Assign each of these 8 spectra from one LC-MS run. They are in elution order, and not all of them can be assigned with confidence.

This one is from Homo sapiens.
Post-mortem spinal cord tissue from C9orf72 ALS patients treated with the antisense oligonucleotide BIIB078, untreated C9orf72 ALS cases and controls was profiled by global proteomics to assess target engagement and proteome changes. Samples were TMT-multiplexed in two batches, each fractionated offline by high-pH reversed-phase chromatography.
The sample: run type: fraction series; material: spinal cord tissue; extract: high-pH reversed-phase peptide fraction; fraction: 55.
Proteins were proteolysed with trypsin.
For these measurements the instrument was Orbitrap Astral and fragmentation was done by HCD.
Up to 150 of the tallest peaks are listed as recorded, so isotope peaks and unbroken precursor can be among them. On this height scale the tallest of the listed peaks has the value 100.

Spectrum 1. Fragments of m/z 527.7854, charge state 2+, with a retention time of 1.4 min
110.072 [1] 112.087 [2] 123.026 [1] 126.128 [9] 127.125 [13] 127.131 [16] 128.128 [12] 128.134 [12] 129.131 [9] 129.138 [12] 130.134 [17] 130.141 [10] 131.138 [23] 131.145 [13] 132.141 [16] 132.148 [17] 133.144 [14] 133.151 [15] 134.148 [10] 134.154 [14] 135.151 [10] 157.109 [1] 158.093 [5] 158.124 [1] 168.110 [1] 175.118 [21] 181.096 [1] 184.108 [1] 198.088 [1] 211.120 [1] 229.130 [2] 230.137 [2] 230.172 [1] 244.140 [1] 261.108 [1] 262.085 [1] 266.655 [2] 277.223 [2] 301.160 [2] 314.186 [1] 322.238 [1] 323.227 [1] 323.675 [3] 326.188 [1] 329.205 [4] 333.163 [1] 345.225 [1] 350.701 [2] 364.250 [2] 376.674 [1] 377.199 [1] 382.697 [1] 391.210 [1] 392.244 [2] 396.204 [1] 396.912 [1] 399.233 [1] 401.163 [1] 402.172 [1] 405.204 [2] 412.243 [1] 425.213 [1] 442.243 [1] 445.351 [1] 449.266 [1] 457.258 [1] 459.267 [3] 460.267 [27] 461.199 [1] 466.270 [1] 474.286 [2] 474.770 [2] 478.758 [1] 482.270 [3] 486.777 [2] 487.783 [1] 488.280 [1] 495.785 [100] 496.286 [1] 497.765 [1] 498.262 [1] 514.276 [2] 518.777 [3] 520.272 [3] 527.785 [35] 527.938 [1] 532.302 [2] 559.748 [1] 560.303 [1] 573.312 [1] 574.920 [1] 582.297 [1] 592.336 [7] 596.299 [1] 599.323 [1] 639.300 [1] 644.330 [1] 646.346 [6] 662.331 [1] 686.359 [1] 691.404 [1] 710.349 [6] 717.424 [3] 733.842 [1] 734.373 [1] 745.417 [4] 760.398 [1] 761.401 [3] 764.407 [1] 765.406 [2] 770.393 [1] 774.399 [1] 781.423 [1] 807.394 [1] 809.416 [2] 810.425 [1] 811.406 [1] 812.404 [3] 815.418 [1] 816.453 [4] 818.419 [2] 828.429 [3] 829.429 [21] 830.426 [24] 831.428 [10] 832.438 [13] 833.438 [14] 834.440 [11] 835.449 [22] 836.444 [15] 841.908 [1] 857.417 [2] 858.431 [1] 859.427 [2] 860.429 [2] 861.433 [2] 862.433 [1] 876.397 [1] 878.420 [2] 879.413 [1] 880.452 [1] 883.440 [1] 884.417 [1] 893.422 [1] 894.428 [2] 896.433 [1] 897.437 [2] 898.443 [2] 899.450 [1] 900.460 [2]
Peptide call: [TMTpro]-SGM[Oxidation]NVAR, probability 90%
Fragment annotation: 112.09 (imm R-NH3); 126.13 (reporter); 127.13 (reporter); 127.13 (reporter); 128.13 (reporter); 128.13 (reporter); 129.13 (reporter); 129.14 (reporter); 130.13 (reporter); 130.14 (reporter); 131.14 (reporter); 131.15 (reporter); 132.14 (reporter); 132.15 (reporter); 133.14 (reporter); 133.15 (reporter); 134.15 (reporter); 134.15 (reporter); 135.15 (reporter); 157.11 (y1-H2O); 158.09 (y1-NH3); 175.12 (y1); 229.13 (y2-NH3); 230.14 (y4++); 345.23 (y3); 364.25 (a1); 392.24 (b1); 442.24 (y4-NH3); 449.27 (b2); 459.27 (y4); 495.79 (precursor-CH4SO++); 496.29 (precursor-CH4SO++ isotope); 518.78 (precursor-H2O++); 527.79 (precursor++); 532.30 (b3-CH4SO); 596.30 (b3); 599.32 (y6-CH4SO); 646.35 (b4-CH4SO); 710.35 (b4); 745.42 (b5-CH4SO); 781.42 (a5); 809.42 (b5); 810.43 (b5 isotope); 816.45 (b6-CH4SO); 880.45 (b6)

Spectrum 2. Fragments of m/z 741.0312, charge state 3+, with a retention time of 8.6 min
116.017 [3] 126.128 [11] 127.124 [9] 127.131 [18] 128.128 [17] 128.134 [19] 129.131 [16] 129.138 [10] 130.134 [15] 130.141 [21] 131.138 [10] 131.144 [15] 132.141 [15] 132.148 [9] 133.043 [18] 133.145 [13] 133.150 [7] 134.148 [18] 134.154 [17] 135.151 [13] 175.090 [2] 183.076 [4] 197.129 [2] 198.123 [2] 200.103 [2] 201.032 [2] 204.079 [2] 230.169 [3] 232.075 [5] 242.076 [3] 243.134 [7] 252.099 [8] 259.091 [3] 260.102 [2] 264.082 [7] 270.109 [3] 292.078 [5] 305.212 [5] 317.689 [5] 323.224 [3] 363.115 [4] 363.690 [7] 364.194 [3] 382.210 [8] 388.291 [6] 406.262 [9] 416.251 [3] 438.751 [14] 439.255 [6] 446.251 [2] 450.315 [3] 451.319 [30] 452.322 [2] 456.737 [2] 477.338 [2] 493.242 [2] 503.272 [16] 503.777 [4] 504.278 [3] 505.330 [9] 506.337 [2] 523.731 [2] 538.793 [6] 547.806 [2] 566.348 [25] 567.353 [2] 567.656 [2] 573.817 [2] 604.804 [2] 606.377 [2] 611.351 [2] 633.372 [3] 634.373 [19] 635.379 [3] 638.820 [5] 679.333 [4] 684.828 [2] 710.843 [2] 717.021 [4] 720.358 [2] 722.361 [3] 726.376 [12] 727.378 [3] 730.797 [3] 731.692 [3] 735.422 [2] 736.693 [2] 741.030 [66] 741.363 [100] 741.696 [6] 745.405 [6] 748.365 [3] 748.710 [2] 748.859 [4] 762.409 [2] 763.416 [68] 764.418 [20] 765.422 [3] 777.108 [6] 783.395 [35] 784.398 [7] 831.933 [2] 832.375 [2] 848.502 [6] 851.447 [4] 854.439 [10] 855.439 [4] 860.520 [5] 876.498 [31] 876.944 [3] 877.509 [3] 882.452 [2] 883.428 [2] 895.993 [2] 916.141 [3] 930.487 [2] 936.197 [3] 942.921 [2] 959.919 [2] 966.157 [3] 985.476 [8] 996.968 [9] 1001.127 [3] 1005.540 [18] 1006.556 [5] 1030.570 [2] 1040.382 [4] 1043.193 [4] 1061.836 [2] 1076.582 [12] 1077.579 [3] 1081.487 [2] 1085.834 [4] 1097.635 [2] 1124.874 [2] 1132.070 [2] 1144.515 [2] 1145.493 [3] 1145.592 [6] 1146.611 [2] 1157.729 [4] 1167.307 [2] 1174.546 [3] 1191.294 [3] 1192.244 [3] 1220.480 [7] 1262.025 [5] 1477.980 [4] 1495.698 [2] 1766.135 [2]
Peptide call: [TMTpro]-TVEEIEAC[Carbamidomethyl]MAGC[Carbamidomethyl]DK[TMTpro], probability 99%
Fragment annotation: 126.13 (reporter); 127.12 (reporter); 127.13 (reporter); 128.13 (reporter); 128.13 (reporter); 129.13 (reporter); 129.14 (reporter); 130.13 (reporter); 130.14 (reporter); 131.14 (reporter); 131.14 (reporter); 132.14 (reporter); 132.15 (reporter); 133.04 (imm C(cam)); 133.15 (reporter); 133.15 (reporter); 134.15 (reporter); 134.15 (reporter); 135.15 (reporter); 204.08 (AC[Carbamidomethyl]-CO internal); 232.08 (AC[Carbamidomethyl] internal); 243.13 (EI internal); 259.09 (EE internal); 264.08 (C[Carbamidomethyl]M-CO internal); 292.08 (C[Carbamidomethyl]M internal); 305.21 (tag ion); 363.12 (AC[Carbamidomethyl]M internal); 363.69 (y3++); 364.19 (y3++ isotope); 406.26 (b1); 451.32 (y1); 452.32 (y1 isotope); 477.34 (a2); 493.24 (y6++); 505.33 (b2); 506.34 (b2 isotope); 566.35 (y2); 567.35 (y2 isotope); 606.38 (a3); 634.37 (b3); 635.38 (b3 isotope); 726.38 (y3); 727.38 (y3 isotope); 735.42 (a4); 741.03 (precursor+++); 741.36 (precursor+++ isotope); 741.70 (precursor+++ 2nd isotope); 745.41 (b4-H2O); 763.42 (b4); 764.42 (b4 isotope); 765.42 (b4 2nd isotope); 783.40 (y4); 784.40 (y4 isotope); 848.50 (a5); 854.44 (y5); 855.44 (y5 isotope); 876.50 (b5); 985.48 (y6); 1005.54 (b6); 1076.58 (b7); 1077.58 (b7 isotope); 1495.70 (b11)

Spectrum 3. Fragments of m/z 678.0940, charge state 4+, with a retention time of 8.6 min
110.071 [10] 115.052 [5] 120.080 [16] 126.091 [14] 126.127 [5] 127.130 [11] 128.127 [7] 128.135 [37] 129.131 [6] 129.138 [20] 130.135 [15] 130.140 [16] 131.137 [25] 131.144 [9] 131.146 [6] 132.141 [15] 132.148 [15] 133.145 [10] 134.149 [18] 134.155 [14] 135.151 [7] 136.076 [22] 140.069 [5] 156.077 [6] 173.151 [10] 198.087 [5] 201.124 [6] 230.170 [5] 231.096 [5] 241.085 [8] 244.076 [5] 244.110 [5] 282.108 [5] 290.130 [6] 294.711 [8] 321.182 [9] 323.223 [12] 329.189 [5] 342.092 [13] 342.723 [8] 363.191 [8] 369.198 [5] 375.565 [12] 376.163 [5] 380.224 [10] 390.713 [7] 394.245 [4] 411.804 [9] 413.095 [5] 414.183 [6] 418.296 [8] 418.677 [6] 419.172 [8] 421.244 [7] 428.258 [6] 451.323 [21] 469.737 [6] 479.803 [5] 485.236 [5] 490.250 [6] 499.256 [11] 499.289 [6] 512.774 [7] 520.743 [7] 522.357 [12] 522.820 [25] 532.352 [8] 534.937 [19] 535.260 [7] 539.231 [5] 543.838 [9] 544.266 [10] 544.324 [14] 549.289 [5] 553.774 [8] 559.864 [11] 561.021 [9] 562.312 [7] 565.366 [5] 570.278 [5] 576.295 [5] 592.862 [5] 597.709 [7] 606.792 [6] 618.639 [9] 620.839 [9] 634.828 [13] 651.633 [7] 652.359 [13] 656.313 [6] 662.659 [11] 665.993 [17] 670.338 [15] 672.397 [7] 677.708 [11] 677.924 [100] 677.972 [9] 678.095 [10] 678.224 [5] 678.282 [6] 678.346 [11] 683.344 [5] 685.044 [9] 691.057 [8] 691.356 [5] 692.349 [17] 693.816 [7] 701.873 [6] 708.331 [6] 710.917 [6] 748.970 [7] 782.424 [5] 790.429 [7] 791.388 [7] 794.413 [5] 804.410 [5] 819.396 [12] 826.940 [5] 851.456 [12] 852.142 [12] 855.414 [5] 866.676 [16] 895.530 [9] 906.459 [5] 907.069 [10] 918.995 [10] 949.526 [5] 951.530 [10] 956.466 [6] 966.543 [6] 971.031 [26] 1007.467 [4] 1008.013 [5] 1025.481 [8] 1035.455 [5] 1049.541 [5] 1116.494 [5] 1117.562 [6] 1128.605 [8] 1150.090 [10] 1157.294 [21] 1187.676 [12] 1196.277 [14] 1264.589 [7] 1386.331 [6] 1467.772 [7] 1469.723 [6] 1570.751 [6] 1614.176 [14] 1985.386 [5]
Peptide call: [TMTpro]-DQGSYTC[Carbamidomethyl]VASTELDQDLAK[TMTpro], probability 90%
Fragment annotation: 126.13 (reporter); 127.13 (reporter); 128.13 (reporter); 128.14 (reporter); 129.13 (reporter); 129.14 (reporter); 130.14 (reporter); 130.14 (reporter); 131.14 (reporter); 131.14 (reporter); 131.15 (reporter); 132.14 (reporter); 132.15 (reporter); 133.15 (reporter); 134.15 (reporter); 134.16 (reporter); 135.15 (reporter); 136.08 (imm Y); 451.32 (y1); 522.36 (y2); 678.10 (precursor++++); 678.35 (precursor++++ isotope); 692.35 (b4); 855.41 (b5); 956.47 (b6); 1116.49 (b7)

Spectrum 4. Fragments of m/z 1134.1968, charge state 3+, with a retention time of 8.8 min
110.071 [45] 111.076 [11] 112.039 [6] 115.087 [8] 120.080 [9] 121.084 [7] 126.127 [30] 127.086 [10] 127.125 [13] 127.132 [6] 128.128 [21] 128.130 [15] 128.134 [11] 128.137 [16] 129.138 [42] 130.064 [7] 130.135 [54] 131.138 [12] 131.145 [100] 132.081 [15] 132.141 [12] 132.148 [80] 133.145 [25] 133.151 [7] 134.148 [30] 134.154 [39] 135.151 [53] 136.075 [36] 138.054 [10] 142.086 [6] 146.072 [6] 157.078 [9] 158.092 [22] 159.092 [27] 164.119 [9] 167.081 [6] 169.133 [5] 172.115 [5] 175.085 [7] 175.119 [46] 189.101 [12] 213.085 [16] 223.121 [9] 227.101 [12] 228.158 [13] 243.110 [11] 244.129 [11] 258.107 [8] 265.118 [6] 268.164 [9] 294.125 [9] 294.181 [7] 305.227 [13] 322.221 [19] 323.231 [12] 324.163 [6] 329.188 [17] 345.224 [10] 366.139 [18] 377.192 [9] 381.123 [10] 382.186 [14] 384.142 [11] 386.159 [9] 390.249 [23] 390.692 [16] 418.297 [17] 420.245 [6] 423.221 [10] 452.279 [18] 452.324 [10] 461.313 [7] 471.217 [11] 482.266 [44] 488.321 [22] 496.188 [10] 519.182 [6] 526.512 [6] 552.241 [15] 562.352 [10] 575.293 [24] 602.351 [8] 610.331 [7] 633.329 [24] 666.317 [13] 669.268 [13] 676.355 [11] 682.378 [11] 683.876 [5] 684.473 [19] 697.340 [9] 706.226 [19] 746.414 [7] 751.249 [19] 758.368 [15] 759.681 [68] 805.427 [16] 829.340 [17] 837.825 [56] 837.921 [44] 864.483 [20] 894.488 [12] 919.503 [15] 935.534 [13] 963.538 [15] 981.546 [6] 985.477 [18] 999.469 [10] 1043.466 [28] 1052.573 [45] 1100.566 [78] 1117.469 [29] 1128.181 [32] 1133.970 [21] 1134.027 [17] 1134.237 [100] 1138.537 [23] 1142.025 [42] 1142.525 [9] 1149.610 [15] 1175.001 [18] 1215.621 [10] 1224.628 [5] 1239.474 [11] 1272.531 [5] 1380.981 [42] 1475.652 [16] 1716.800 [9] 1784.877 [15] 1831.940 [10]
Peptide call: [TMTpro]-FASGNTVADGYSSSDSFTSDPEQIGSNVTR, probability 60% or another sequence or form, probability 40%
Fragment annotation: 120.08 (imm F); 126.13 (reporter); 127.13 (reporter); 127.13 (reporter); 128.13 (reporter); 128.13 (reporter); 128.13 (reporter); 128.14 (reporter); 129.14 (reporter); 130.14 (reporter); 131.14 (reporter); 131.15 (reporter); 132.14 (reporter); 132.15 (reporter); 133.15 (reporter); 133.15 (reporter); 134.15 (reporter); 134.15 (reporter); 135.15 (reporter); 136.08 (imm Y); 158.09 (y1-NH3); 175.12 (y1); 452.28 (b1); 633.33 (y6); 746.41 (y7); 963.54 (b7-H2O); 981.55 (b7); 1052.57 (b8); 1100.57 (y10); 1128.18 (precursor-H2O+++); 1175.00 (y22++); 1224.63 (b10)

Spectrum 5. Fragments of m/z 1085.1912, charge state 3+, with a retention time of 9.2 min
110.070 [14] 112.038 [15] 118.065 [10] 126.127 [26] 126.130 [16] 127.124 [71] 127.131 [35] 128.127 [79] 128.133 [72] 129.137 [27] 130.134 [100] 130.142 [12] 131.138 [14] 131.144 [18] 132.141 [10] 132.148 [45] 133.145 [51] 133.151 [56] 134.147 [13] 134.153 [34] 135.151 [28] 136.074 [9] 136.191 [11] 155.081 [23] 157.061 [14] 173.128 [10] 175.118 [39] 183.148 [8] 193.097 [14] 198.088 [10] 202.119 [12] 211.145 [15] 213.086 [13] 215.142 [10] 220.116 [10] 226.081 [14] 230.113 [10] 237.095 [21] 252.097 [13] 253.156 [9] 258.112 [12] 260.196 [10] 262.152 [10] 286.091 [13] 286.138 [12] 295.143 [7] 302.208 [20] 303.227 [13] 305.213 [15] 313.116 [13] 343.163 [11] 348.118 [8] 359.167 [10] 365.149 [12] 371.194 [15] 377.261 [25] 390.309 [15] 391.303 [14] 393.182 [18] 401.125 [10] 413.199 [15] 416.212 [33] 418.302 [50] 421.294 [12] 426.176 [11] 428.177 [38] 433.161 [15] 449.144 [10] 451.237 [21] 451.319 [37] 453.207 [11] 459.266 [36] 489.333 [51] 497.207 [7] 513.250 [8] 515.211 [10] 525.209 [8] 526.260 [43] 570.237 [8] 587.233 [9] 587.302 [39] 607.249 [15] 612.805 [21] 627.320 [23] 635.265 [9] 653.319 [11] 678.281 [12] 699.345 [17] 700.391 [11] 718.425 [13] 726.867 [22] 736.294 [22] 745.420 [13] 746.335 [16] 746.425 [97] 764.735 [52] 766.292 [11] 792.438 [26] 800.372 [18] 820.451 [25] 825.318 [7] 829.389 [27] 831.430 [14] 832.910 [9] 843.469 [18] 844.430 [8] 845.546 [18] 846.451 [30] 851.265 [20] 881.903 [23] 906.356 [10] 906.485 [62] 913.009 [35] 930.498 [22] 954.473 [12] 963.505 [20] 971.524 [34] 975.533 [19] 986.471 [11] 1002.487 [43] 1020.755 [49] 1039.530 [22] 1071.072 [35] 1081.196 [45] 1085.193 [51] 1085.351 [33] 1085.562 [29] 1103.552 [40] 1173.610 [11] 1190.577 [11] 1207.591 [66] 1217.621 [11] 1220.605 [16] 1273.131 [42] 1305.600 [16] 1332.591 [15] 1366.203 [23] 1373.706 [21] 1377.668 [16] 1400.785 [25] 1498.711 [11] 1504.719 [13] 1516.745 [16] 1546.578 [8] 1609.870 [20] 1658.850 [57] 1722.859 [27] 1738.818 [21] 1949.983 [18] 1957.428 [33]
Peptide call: [TMTpro]-IAPC[Carbamidomethyl]PSQDSLYSDPLDSTSAQAGEGVQR, probability 90%
Fragment annotation: 126.13 (reporter); 126.13 (reporter); 127.12 (reporter); 127.13 (reporter); 128.13 (reporter); 128.13 (reporter); 129.14 (reporter); 130.13 (reporter); 130.14 (reporter); 131.14 (reporter); 131.14 (reporter); 132.14 (reporter); 132.15 (reporter); 133.15 (reporter); 133.15 (reporter); 134.15 (reporter); 134.15 (reporter); 135.15 (reporter); 136.07 (imm Y); 175.12 (y1); 286.14 (EGV internal); 305.21 (tag ion); 343.16 (GEGV internal); 390.31 (a1); 413.20 (SDPL internal); 418.30 (b1); 426.18 (APC[Carbamidomethyl]P internal); 428.18 (PSQD internal); 459.27 (y4); 489.33 (b2); 515.21 (PSQDS internal); 627.32 (y6-H2O); 699.35 (y7-NH3); 718.43 (a4); 746.43 (b4); 843.47 (b5); 844.43 (y8); 930.50 (b6); 1002.49 (y10); 1085.19 (precursor+++); 1103.55 (y11); 1190.58 (y12); 1305.60 (y13); 1373.71 (b10); 1498.71 (y15-NH3); 1738.82 (b13)

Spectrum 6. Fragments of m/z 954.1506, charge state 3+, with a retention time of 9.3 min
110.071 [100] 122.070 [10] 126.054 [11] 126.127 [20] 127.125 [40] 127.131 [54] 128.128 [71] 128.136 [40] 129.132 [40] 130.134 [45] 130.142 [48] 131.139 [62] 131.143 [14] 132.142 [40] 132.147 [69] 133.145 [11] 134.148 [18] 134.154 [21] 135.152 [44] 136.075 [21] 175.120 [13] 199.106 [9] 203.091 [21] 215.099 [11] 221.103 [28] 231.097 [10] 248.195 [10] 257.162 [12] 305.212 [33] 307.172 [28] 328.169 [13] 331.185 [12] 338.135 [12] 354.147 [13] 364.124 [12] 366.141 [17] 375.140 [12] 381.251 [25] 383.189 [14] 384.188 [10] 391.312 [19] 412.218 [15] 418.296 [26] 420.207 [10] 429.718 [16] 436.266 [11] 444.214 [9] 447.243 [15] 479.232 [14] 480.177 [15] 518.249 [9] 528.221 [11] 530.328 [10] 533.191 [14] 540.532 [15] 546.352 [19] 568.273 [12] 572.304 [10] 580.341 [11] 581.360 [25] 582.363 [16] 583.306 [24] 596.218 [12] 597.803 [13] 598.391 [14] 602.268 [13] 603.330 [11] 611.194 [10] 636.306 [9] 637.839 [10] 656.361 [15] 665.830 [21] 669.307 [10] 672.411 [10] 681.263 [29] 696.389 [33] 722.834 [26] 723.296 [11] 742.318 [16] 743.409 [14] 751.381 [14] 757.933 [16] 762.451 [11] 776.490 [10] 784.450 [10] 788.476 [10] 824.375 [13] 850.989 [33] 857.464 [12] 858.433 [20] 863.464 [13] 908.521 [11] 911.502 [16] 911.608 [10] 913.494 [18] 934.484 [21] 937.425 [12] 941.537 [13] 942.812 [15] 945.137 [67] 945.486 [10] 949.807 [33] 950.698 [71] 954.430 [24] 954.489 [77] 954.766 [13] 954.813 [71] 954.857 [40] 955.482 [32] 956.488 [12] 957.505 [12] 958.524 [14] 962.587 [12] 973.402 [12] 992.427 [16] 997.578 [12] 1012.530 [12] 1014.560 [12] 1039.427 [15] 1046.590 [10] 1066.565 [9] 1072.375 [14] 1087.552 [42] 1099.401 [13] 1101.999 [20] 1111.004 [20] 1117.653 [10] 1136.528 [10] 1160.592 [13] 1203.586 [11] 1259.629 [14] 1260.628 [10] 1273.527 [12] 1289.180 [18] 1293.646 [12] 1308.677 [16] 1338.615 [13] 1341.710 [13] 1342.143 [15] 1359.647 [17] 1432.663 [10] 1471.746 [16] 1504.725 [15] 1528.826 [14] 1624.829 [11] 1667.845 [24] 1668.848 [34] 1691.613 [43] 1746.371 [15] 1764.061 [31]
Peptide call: [TMTpro]-LYDMQHTPTPIGDETEPTIIER, probability 90%
Fragment annotation: 110.07 (imm H); 126.13 (reporter); 127.13 (reporter); 127.13 (reporter); 128.13 (reporter); 128.14 (reporter); 129.13 (reporter); 130.13 (reporter); 130.14 (reporter); 131.14 (reporter); 131.14 (reporter); 132.14 (reporter); 132.15 (reporter); 133.15 (reporter); 134.15 (reporter); 134.15 (reporter); 135.15 (reporter); 136.08 (imm Y); 175.12 (y1); 305.21 (tag ion); 418.30 (b1); 530.33 (y4); 581.36 (b2); 582.36 (b2 isotope); 696.39 (b3); 857.46 (y7); 958.52 (y8); 1087.55 (y9); 1259.63 (y11); 1260.63 (y11 isotope); 1471.75 (b10-NH3); 1667.85 (y15); 1668.85 (y15 isotope)

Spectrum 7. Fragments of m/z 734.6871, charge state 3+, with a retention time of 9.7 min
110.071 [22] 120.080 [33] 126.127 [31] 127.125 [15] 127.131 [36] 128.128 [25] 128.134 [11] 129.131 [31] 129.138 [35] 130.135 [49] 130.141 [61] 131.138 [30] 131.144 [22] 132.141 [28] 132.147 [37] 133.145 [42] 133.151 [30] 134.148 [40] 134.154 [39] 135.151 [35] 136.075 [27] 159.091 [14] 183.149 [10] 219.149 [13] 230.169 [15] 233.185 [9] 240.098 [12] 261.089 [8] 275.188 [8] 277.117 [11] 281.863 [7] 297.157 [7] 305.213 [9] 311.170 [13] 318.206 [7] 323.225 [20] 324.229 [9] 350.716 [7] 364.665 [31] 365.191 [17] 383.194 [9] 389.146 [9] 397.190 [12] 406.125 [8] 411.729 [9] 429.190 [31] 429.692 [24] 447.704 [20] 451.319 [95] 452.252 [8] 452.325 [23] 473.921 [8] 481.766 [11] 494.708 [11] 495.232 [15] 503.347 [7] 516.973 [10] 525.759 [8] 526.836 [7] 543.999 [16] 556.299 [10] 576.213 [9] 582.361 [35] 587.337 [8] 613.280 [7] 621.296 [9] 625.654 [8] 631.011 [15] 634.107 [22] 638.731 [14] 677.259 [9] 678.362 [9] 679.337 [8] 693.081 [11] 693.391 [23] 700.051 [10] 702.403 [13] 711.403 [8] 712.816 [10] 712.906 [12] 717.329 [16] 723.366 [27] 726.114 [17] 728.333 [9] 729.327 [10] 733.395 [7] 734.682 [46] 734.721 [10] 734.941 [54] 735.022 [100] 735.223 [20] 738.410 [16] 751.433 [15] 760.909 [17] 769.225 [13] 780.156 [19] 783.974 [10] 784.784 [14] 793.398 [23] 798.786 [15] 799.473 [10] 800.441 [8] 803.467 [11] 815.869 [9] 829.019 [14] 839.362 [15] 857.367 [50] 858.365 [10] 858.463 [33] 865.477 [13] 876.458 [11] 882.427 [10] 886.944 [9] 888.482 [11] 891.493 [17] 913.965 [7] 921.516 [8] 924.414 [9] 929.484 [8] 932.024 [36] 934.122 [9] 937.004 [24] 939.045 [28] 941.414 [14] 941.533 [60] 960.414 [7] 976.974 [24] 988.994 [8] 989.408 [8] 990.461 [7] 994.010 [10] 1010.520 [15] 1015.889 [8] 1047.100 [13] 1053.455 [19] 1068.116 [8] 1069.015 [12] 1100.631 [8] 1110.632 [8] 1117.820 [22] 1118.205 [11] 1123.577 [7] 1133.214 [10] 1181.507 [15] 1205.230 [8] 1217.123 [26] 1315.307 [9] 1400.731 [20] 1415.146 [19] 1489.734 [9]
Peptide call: [TMTpro]-M[Oxidation]EM[Oxidation]EMEQVFEMK[TMTpro], probability 99%
Fragment annotation: 120.08 (imm F); 126.13 (reporter); 127.13 (reporter); 127.13 (reporter); 128.13 (reporter); 128.13 (reporter); 129.13 (reporter); 129.14 (reporter); 130.14 (reporter); 130.14 (reporter); 131.14 (reporter); 131.14 (reporter); 132.14 (reporter); 132.15 (reporter); 133.15 (reporter); 133.15 (reporter); 134.15 (reporter); 134.15 (reporter); 135.15 (reporter); 305.21 (tag ion); 451.32 (y1); 452.25 (b1); 452.33 (y1 isotope); 582.36 (y2); 693.39 (y3-H2O); 711.40 (y3); 728.33 (b3); 734.68 (precursor+++); 735.02 (precursor+++ isotope); 839.36 (b4-H2O); 857.37 (b4); 858.37 (b4 isotope); 858.46 (y4); 924.41 (b5-CH4SO); 1053.46 (b6-CH4SO); 1181.51 (b7-CH4SO)

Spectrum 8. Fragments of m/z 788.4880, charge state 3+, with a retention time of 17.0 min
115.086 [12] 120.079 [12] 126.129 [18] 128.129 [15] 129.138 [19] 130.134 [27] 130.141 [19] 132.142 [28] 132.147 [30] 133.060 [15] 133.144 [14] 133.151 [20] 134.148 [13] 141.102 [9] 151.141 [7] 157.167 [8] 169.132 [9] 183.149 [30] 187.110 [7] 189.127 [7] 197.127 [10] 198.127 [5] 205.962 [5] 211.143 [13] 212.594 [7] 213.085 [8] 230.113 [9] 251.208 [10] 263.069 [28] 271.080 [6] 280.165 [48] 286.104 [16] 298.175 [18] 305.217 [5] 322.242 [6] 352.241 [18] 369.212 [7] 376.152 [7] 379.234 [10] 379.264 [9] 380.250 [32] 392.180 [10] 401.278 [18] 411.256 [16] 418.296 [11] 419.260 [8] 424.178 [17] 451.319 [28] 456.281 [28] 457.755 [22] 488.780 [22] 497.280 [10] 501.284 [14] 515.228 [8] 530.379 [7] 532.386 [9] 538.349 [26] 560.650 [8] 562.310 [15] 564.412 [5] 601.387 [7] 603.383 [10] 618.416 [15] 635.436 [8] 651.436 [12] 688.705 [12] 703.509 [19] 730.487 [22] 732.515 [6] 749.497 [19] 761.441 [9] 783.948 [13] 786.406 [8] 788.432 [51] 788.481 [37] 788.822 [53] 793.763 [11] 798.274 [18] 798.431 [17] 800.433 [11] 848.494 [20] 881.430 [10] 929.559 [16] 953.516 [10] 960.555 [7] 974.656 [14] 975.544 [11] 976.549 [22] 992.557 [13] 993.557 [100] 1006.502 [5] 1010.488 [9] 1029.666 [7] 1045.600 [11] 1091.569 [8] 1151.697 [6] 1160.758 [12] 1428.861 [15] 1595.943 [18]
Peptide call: [TMTpro]-LLSLM[Oxidation]DPLLPLSVLSK[TMTpro], probability 90%
Fragment annotation: 126.13 (reporter); 128.13 (reporter); 129.14 (reporter); 130.13 (reporter); 130.14 (reporter); 132.14 (reporter); 132.15 (reporter); 133.14 (reporter); 133.15 (reporter); 134.15 (reporter); 280.17 (PLS-H2O internal); 298.18 (PLS internal); 376.15 (LM[Oxidation]D internal); 418.30 (b1); 451.32 (y1); 538.35 (y2); 618.42 (b3); 651.44 (y3); 788.48 (precursor+++); 788.82 (precursor+++ isotope); 929.56 (b6-CH4SO); 975.54 (b6-H2O); 993.56 (b6); 1029.67 (y7-H2O); 1160.76 (y8); 1595.94 (b12-H2O)